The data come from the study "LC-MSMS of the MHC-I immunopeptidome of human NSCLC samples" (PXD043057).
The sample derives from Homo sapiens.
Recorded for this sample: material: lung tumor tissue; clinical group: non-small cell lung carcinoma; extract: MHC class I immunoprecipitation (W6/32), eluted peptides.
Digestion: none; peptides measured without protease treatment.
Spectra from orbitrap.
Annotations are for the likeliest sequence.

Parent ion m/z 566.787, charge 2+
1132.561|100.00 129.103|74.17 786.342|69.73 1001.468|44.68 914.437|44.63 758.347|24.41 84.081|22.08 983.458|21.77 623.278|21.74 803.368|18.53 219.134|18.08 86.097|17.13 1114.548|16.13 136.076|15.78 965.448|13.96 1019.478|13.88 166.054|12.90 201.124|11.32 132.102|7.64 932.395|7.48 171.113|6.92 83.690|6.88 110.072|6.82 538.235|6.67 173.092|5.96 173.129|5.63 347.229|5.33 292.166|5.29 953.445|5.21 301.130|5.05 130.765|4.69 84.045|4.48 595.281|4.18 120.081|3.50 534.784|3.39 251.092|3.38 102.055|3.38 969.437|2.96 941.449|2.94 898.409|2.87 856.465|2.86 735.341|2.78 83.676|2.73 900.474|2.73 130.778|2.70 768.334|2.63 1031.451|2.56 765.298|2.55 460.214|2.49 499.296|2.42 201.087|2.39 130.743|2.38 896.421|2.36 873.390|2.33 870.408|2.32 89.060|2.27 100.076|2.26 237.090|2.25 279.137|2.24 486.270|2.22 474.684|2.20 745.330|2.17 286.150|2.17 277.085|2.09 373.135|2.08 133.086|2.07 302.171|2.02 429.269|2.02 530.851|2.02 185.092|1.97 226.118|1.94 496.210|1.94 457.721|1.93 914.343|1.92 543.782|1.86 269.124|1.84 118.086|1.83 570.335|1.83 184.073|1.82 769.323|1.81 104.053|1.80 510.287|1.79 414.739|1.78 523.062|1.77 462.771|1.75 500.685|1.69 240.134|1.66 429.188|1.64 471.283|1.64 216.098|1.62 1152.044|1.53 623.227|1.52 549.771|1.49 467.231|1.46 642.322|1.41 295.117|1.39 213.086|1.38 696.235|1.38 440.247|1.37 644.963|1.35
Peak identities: 132.10 y1, 219.13 y2, 347.23 y3, 510.29 y4, 286.15 b2, 460.21 b4, 623.28 b5, 786.34 b6, 914.44 b7, 457.72 b7^2+, 1001.47 b8, 201.12 y2-H2O, 269.12 b2-NH3, 768.33 b6-H2O, 896.42 b7-H2O, 983.46 b8-H2O, 102.06 a1, 595.28 a5, 758.35 a6, 1132.56 prec, 84.05 immonium E-H2O, 84.08 immonium K-NH3, 86.10 immonium L/I, 136.08 immonium Y
First choice: ERSSYYKSL
Posterior probability: 0.99
Modified residues: none | Matched intensity: 57% | Protein match: Staphylococcal nuclease domain-containing protein 1 (SND1, Q7KZF4) | Residues: 635-643 | Species: Homo sapiens | Precursor neutral mass: 1131.559 Da | Stretches of unproven order: E1-R2